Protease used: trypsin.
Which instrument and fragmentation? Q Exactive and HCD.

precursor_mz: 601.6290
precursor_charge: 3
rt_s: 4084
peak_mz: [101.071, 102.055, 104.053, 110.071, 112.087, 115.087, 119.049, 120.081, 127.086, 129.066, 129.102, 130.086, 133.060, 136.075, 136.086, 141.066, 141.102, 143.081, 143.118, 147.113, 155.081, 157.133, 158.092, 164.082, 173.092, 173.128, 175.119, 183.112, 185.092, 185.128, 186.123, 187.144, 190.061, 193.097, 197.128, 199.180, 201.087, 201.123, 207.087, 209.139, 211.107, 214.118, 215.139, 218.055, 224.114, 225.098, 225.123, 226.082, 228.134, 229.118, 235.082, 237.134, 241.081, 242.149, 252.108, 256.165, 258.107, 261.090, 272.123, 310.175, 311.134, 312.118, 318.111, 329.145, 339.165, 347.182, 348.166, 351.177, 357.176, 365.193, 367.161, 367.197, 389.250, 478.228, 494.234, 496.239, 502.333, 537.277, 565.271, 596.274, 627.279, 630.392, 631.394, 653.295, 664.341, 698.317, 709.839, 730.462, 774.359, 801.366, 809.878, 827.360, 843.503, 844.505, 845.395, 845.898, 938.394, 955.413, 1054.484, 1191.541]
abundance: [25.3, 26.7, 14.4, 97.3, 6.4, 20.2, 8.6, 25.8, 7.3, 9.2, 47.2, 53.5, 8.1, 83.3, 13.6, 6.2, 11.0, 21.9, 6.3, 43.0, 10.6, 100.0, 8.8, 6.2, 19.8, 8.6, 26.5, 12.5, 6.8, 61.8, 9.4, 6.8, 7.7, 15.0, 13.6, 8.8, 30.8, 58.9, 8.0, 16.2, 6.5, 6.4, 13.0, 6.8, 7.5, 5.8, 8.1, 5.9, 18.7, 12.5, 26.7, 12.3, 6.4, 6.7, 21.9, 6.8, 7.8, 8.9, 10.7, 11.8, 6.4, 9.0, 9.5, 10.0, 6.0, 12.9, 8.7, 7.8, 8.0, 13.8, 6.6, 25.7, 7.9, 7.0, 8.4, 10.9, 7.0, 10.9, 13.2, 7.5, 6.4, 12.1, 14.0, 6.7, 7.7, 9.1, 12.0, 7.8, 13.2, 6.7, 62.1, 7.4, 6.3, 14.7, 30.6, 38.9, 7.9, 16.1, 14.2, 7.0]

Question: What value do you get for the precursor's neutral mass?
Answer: Neutral mass: 1801.865 Da; formula: (m/z − 1.00728) × 3.

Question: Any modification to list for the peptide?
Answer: No modifications to list.

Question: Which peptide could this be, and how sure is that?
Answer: LAAELNHVQEAMEGYK
How sure: confident, 99%

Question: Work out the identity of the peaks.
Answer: imm Q 101.07; imm E 102.06; imm M 104.05; imm H 110.07; int. AA-CO 115.09; y1-H2O 129.10; y1-NH3 130.09; imm Y 136.08; int. AA 143.08; y1 147.11; a2 157.13; int. AE-CO 173.09; b2 185.13; int. AE 201.09; int. HV-CO 209.14; int. NH-CO 224.11; int. LN 228.13; int. HV 237.13; int. NH 252.11; b3 256.17; int. QE 258.11; int. ME 261.09; int. AAE 272.12; y2 310.18; int. QEA-H2O 311.13; int. MEG 318.11; int. QEA 329.15; int. NHV 351.18; int. LNH 365.19; y3 367.20; y4-H2O 478.23; int. ELNH 494.23; y4 496.24; y10++ 596.27; y5 627.28; y11++ 653.30; y6 698.32; y12++ 709.84; y13++ 774.36; y14-NH3++ 801.37; y14++ 809.88; y7 827.36; y15++ 845.40; y15++ iso1 845.90; y8-NH3 938.39; y8 955.41; y9 1054.48; y10 1191.54
Further peaks fit a co-eluting peptide: DLQNVQITLR (2+), giving y1 175.12; b2 229.12; b3 357.18; y3 389.25; y4 502.33; y5 630.39; y7 843.50